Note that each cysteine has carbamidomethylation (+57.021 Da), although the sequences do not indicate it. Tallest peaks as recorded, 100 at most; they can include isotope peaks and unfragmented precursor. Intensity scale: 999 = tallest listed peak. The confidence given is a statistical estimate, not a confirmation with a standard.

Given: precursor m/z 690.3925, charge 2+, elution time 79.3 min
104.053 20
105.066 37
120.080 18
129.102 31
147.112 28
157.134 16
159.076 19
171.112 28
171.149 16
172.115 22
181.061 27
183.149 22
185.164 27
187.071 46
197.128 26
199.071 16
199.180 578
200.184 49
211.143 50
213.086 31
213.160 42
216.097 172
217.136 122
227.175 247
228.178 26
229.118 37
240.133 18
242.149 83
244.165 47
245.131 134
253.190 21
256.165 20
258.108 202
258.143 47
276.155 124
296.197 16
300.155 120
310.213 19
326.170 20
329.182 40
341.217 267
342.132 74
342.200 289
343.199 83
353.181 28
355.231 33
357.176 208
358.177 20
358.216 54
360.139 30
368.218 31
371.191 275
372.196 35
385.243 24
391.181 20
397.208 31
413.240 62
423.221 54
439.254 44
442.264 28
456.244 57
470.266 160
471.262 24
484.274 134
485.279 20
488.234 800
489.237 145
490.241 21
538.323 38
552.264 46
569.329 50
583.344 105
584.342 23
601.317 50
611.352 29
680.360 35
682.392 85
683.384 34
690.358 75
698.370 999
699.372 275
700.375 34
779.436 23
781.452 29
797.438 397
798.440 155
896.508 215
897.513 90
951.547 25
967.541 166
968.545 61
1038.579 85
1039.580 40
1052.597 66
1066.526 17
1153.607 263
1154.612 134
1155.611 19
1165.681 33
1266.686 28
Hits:
- ILDAAVVPLPDEK	99%
Modifications: none | Calculated monoisotopic mass: 1378.7708 Da | Precursor error: -0.2 ppm | Share of listed intensity explained: 76% | Bonds covered: 12 of 12 | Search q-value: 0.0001 | Species: Marchantia polymorpha | Observed mass: 1378.770 Da | Residues the ladder does not order: none
Ion assignments: 129.102 y1-H2O | 147.112 y1 | 159.076 internal DA-CO | 171.112 internal AV | 183.149 internal PL-CO | 187.071 internal DA | 197.128 internal VP | 199.180 a2 | 200.184 a2 isotope | 211.143 internal PL | 213.086 internal PD | 227.175 b2 | 228.178 b2 isotope | 229.118 internal LD | 242.149 internal AAV | 258.108 internal DAA | 258.143 y2-H2O | 276.155 y2 | 296.197 internal VVP | 300.155 internal LDA | 310.213 internal VPL | 326.170 internal LPD | 342.200 b3 | 357.176 internal DAAV | 358.177 internal DAAV isotope | 371.191 internal LDAA | 372.196 internal LDAA isotope | 385.243 a4 | 391.181 y3 | 413.240 b4 | 423.221 internal PLPD | 484.274 b5 | 485.279 b5 isotope | 488.234 y4 | 489.237 y4 isotope | 490.241 y4 2nd isotope | 552.264 internal PLPDE | 583.344 b6 | 584.342 b6 isotope | 601.317 y5 | 680.360 y6-H2O | 698.370 y6 | 699.372 y6 isotope | 700.375 y6 2nd isotope | 797.438 y7 | 798.440 y7 isotope | 896.508 y8 | 897.513 y8 isotope | 967.541 y9 | 968.545 y9 isotope | 1038.579 y10 | 1039.580 y10 isotope | 1153.607 y11 | 1154.612 y11 isotope | 1155.611 y11 2nd isotope | 1266.686 y12
Likely also present: MIIVGSITGNSNTVAGNVPPK [z=3] - 244.165 y2 | 245.131 b2 | 341.217 y3 | 358.216 b3 | 611.352 y6 | 781.452 y8

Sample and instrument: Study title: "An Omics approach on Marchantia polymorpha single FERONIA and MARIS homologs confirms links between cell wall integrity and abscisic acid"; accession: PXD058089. Organism(s): Marchantia polymorpha. Experimental condition: run type: fraction series; material: thallus with rhizoids; pooled conditions: Tak-1, Tak-2, Mpfer-1, Mpmri-1; extract: strong cation exchange fractionation; fraction: SCX fraction 5. The proteins were cleaved with trypsin. Instrument and fragmentation method: Q Exactive Plus, HCD.